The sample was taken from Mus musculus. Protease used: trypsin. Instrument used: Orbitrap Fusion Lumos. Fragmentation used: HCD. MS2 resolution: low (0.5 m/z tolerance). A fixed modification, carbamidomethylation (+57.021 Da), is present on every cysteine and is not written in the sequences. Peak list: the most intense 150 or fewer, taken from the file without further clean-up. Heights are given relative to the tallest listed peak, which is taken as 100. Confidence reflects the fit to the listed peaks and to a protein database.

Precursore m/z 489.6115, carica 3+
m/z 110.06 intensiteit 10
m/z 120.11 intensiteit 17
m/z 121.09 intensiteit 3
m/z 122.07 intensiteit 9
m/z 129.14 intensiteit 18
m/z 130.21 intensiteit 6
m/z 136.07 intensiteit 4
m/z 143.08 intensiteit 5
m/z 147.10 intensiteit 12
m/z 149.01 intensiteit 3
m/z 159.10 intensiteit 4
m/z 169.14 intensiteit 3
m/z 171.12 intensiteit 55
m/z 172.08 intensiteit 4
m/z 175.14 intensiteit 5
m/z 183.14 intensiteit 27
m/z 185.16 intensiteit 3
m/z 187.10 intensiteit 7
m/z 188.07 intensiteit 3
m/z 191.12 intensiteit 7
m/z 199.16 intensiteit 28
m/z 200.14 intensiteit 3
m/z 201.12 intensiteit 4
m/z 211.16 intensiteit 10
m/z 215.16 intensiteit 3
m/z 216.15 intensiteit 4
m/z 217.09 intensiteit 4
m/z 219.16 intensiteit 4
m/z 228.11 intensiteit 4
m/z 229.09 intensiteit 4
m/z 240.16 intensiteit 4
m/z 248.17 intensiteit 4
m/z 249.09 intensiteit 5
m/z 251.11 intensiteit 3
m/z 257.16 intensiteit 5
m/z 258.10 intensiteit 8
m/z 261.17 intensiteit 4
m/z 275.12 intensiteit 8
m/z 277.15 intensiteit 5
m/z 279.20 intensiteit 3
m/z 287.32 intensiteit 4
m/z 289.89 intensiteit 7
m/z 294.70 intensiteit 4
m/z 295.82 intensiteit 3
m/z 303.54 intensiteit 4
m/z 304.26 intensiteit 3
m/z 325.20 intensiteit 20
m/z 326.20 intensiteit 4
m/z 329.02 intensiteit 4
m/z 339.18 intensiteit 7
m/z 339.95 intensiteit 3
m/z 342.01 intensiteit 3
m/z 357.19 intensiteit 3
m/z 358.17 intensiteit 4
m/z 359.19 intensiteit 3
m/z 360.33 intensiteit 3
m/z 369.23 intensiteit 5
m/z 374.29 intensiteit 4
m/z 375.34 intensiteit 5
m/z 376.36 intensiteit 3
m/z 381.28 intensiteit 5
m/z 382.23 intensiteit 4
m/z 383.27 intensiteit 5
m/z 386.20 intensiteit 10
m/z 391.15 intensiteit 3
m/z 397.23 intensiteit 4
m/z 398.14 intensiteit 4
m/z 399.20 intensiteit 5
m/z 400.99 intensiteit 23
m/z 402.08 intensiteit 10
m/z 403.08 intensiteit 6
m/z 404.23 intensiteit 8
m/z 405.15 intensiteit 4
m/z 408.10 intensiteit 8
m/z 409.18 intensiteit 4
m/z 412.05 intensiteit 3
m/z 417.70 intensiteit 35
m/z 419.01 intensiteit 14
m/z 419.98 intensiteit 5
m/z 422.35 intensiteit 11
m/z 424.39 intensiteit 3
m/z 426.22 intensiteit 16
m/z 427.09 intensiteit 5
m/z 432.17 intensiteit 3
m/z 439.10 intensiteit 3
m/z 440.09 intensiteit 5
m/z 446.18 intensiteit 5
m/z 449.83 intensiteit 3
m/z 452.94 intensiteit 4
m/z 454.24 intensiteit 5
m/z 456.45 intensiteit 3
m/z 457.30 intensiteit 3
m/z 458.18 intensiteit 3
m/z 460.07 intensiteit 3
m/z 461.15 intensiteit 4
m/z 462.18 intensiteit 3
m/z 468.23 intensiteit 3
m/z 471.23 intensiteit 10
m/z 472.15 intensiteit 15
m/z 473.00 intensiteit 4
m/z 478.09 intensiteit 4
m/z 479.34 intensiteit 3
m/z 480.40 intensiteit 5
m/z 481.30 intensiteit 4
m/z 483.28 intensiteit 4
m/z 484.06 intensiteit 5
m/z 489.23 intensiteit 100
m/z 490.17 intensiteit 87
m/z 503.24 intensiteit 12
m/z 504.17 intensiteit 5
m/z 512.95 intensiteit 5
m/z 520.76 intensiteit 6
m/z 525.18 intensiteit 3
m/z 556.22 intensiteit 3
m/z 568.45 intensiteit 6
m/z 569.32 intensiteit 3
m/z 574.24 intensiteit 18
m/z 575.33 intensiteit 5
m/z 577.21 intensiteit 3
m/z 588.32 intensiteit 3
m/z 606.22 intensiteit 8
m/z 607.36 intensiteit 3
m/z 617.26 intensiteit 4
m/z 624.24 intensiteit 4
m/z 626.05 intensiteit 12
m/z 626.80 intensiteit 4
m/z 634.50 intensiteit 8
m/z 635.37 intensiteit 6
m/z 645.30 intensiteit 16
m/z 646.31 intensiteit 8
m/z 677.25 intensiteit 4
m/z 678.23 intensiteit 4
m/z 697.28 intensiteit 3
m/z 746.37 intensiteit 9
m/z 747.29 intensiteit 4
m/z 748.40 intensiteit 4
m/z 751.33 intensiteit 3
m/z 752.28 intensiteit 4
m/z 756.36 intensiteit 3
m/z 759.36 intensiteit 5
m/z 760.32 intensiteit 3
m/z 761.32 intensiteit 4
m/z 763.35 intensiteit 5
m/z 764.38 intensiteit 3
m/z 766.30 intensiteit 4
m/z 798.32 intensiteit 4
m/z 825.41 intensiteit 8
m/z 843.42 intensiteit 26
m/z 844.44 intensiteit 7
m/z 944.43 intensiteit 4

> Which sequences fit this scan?
VVPINTPTAAVEQK (confidence 99%)

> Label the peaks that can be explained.
129.14 y1-H2O, 147.10 y1, 171.12 a2, 199.16 b2, 257.16 y2-H2O, 258.10 y2-NH3, 275.12 y2, 381.28 a4, 386.20 y3-H2O, 404.23 y3, 422.35 y8++, 503.24 y4, 504.17 y4 isotope, 574.24 y5, 575.33 y5 isotope, 624.24 b6, 645.30 y6, 646.31 y6 isotope, 746.37 y7, 747.29 y7 isotope, 843.42 y8, 844.44 y8 isotope, 944.43 y9

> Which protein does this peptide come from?
tRNA (34-2'-O)-methyltransferase regulator WDR6 (Wdr6, Q99ME2), residues 419 to 432.

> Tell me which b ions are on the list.
b2 and b6.

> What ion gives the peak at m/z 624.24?
At m/z 624.24 the ion is b6, which denotes the first 6 residues (VVPINT), charge 1+.

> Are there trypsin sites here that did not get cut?
The peptide contains none.